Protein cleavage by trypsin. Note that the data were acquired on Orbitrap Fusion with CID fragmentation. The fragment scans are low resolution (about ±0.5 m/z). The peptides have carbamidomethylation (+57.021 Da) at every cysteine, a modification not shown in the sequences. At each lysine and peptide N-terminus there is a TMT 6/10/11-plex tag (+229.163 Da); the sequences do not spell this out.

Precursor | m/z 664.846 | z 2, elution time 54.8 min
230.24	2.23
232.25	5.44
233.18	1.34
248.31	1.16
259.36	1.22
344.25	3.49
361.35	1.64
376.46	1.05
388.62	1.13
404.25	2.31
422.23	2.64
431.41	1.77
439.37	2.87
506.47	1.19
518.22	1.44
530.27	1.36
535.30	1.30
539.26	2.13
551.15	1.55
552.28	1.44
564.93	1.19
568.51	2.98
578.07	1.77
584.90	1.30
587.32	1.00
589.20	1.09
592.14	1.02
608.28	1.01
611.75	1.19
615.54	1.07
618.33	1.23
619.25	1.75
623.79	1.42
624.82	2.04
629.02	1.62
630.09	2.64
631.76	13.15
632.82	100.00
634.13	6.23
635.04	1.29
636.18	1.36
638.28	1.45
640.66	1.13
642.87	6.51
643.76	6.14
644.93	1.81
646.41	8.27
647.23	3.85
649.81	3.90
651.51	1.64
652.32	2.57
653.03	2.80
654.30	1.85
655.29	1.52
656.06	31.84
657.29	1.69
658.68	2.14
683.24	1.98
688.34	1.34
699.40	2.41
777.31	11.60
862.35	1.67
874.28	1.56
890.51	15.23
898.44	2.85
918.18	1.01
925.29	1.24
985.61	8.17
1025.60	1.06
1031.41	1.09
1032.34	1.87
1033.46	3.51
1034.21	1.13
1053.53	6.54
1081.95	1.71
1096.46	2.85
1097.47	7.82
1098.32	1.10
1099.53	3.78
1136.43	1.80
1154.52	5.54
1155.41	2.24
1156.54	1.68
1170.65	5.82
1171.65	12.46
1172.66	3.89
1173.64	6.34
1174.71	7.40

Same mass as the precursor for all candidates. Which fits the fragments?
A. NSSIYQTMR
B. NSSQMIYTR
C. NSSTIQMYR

Final answer: B, NSSQMIYTR. Ion matches (b and y): 8 for A, 13 for B and 7 for C.

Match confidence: near certain
Fragment assignments:
344.25  b1
422.23  y3-NH3
439.37  y3
646.41  b4
647.23  b4 13C
656.06  precursor-H2O 2+
777.31  b5
890.51  b6
898.44  y7
985.61  y8
1053.53  b7
1154.52  b8
1155.41  b8 13C